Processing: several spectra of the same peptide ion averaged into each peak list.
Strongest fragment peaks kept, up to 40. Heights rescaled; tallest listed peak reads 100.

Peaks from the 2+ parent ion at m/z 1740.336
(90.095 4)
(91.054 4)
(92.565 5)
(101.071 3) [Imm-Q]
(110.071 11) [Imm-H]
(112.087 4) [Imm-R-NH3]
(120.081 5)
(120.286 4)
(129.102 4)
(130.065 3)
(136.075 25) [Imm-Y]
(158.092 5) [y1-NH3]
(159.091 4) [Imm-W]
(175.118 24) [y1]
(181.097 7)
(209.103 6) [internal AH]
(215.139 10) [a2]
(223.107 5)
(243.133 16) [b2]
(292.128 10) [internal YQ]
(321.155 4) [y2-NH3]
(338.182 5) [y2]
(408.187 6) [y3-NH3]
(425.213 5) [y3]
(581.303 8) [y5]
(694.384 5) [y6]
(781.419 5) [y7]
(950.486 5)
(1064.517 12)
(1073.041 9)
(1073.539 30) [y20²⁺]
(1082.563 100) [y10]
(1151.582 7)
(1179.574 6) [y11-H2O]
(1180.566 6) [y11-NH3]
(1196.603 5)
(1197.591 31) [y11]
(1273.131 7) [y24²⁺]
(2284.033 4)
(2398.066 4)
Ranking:
#1 LEYQWTNNIGDAHTIGTRPDN[Deamidated]GMLSLGVSYR | 90%
Elemental formula: C151H231N43O50S
Monoisotopic mass: 3478.6576 Da
Explained intensity: 80%
Cleavages seen: 11 of 30

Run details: The sample comes from Escherichia coli. Fragmentation = HCD.